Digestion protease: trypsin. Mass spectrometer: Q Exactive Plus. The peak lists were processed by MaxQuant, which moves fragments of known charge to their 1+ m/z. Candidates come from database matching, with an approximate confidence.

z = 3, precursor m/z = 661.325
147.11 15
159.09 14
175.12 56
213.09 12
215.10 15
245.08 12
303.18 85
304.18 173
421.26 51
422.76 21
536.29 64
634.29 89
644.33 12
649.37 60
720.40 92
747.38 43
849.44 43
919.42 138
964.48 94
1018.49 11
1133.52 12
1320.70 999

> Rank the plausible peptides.
NRYEAIGDVDEAIDFVR
Reliability: 99%
Alternatives: none found

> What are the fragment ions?
919.42 [b8], 964.48 [y8], 720.40 [y6], 634.29 [b5], 536.29 [y4], 649.37 [y5], 175.12 [y1], 421.26 [y3], 849.44 [y7], 747.38 [b6], 1133.52 [b10], 1018.49 [b9]